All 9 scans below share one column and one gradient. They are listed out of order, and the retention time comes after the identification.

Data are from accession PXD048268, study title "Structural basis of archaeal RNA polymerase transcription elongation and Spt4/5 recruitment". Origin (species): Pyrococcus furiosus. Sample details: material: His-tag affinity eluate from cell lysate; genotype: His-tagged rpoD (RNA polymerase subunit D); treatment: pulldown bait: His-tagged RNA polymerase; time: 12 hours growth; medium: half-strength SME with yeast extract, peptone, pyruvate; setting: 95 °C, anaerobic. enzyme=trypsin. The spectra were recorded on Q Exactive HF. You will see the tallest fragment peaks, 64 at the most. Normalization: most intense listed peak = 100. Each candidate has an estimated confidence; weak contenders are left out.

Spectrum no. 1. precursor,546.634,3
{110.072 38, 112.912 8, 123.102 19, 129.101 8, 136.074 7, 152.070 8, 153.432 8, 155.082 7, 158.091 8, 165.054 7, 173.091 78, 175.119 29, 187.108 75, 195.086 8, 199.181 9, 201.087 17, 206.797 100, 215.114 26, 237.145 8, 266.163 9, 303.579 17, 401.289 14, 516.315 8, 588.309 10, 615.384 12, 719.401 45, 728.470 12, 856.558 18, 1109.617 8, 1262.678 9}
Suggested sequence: AEDDLTHKLVDIIR
Confidence in the match: 0.99
Fragment matches:
  173.09 a2
  719.40 y12^2
  110.07 immonium H
  175.12 y1
  856.56 y7
  201.09 b2
  401.29 y3
  728.47 y6
  615.38 y5
  266.16 internal-HK
  516.32 y4
  158.09 y1-NH3
Elution time: 38.8 minutes

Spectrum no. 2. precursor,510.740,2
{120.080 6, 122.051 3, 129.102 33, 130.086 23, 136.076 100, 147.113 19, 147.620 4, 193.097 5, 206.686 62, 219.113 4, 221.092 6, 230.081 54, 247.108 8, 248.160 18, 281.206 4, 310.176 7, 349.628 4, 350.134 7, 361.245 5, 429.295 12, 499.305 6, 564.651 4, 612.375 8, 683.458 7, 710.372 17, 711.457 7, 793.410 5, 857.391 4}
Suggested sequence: YM(+15.99)GYEITK
Confidence in the match: 0.99
Fragment matches:
  136.08 immonium Y
  129.10 y1-H2O
  130.09 y1-NH3
  147.11 y1
  248.16 y2
  710.37 y6
  247.11 b2-CH4SO
  350.13 internal-GYE
  221.09 internal-GY
  793.41 y7-CH4SO
  361.25 y3
  193.10 internal-GY-CO
Elution time: 21.4 minutes

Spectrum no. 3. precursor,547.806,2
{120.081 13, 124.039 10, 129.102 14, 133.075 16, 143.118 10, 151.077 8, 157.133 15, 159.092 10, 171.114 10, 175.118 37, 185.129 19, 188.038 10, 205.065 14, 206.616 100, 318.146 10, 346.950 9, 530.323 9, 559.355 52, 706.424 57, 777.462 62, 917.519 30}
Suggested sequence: IGM(+15.99)AFGTLLR
Confidence in the match: 0.99
Fragment matches:
  777.46 y7
  706.42 y6
  559.36 y5
  175.12 y1
  917.52 y9-CH4SO
  205.07 internal-GM(+15.99)
  120.08 immonium F
  171.11 b2
  143.12 a2
  318.15 b3
Elution time: 37.1 minutes

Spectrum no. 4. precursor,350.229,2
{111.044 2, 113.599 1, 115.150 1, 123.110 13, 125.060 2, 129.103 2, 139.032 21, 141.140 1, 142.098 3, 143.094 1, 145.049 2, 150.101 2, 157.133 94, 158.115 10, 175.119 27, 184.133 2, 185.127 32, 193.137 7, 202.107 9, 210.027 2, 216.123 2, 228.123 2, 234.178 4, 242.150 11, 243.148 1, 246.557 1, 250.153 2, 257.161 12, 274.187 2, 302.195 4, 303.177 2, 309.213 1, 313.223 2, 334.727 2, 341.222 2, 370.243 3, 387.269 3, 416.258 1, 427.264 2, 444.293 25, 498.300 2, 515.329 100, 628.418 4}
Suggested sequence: ALAGLVR
Confidence in the match: 0.99
Fragment matches:
  515.33 y5
  157.13 a2
  185.13 b2
  175.12 y1
  444.29 y4
  257.16 y2-NH3
  242.15 internal-LAG
  628.42 y6
  370.24 y3-NH3
  387.27 y3
  274.19 y2
  341.22 parent-H2O^2
  427.26 y4-NH3
  498.30 y5-NH3
Elution time: 25.7 minutes

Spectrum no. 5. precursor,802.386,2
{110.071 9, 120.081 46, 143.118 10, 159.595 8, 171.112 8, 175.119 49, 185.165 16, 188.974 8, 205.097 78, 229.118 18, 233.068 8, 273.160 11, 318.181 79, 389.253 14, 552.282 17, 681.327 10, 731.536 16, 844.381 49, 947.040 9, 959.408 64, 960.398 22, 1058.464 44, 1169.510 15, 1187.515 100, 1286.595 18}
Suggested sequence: FGLVEVDYETFER
Confidence in the match: 0.99
Fragment matches:
  1187.52 y9
  318.18 b3
  205.10 b2
  959.41 y7
  175.12 y1
  844.38 y6
  120.08 immonium F
  1058.46 y8
  1286.60 y10
  229.12 internal-VE
  552.28 y4
  1169.51 y9-H2O
  681.33 y5
  143.12 internal-GL-CO
  171.11 internal-GL
Elution time: 43.1 minutes

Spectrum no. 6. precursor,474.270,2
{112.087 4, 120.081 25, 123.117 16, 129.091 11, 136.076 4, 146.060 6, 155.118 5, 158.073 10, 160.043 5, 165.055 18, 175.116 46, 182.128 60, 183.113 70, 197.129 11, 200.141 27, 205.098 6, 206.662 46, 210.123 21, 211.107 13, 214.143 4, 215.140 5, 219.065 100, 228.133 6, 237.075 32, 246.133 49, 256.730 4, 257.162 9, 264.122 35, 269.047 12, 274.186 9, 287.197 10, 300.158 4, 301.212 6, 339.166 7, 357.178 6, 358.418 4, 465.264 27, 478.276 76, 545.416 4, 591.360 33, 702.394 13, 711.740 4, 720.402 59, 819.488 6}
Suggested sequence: QVEIGFVR
Confidence in the match: 0.99
Fragment matches:
  478.28 y4
  720.40 y6
  175.12 y1
  591.36 y5
  200.14 a2
  465.26 parent-H2O^2
  120.08 immonium F
  210.12 b2-H2O
  702.39 y6-H2O
  211.11 b2-NH3
  274.19 y2
  257.16 y2-NH3
  339.17 b3-H2O
  228.13 b2
  205.10 internal-GF
  357.18 b3
  112.09 immonium R-NH3
Elution time: 31.8 minutes

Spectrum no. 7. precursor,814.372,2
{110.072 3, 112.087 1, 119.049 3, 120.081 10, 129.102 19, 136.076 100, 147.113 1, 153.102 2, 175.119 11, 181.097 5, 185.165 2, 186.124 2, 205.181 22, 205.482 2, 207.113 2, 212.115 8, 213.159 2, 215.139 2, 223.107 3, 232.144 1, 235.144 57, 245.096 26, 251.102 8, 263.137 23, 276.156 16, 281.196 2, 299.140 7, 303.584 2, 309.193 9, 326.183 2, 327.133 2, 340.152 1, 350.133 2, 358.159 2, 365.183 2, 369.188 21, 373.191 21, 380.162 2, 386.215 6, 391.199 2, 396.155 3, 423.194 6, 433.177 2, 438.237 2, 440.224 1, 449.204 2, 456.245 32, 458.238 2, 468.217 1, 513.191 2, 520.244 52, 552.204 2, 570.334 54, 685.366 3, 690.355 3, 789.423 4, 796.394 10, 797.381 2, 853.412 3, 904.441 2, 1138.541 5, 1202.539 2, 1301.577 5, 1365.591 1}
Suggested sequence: VYYSFDYGLPM(+15.99)KE
Confidence in the match: 0.99
Fragment matches:
  136.08 immonium Y
  235.14 a2
  520.24 y4
  456.25 y4-CH4SO
  245.10 internal-PM(+15.99)
  263.14 b2
  373.19 internal-PM(+15.99)K
  276.16 y2
  120.08 immonium F
  251.10 internal-YS
  299.14 internal-YY-CO
  423.19 y3
  1138.54 y10-CH4SO
  853.41 y7
  690.36 y6
  223.11 internal-YS-CO
  904.44 y8-CH4SO
  327.13 internal-YY
  1202.54 y10
  350.13 internal-SFD
  449.20 internal-DYGL
  1365.59 y11
Elution time: 37.3 minutes

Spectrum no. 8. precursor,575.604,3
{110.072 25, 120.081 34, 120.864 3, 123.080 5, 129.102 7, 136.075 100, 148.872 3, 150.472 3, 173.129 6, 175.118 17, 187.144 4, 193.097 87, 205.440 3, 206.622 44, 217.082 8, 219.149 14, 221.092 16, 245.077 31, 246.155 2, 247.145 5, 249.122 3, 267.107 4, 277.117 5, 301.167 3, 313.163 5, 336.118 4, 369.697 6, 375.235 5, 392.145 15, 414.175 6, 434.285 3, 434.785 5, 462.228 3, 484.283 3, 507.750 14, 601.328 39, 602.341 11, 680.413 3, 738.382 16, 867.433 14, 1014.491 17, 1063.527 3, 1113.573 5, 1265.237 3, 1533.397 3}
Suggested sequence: GYDEFVFEHPELSR
Confidence in the match: 0.99
Fragment matches:
  136.08 immonium Y
  193.10 a2
  601.33 y5
  120.08 immonium F
  245.08 internal-DE
  110.07 immonium H
  1014.49 y8
  175.12 y1
  738.38 y6
  221.09 b2
  392.15 internal-DEF
  219.15 internal-FV-CO
  867.43 y7
  507.75 y8^2
  217.08 internal-DE-CO
  369.70 y6^2
  414.18 internal-FEH
  247.15 internal-FV
  1113.57 y9
  375.24 y3
  277.12 internal-EF
  336.12 b3
  267.11 internal-EH
  301.17 y5^2
  249.12 internal-EF-CO
Elution time: 36.5 minutes

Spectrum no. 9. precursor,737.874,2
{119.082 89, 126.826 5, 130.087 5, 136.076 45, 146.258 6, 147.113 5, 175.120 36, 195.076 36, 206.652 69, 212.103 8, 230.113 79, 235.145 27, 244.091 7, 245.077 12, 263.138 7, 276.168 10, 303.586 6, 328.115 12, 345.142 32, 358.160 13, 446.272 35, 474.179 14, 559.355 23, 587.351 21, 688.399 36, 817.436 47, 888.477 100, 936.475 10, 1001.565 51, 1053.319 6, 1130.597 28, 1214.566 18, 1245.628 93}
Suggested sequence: TQDELAEELGITR
Confidence in the match: 0.99
Fragment matches:
  888.48 y8
  1245.63 y11
  230.11 b2
  1001.57 y9
  817.44 y7
  688.40 y6
  175.12 y1
  446.27 y4
  345.14 b3
  1130.60 y10
  559.36 y5
  474.18 b4
  358.16 internal-DEL
  245.08 internal-DE
  328.12 b3-NH3
  276.17 y2
  212.10 b2-H2O
  244.09 internal-QD
Elution time: 37.0 minutes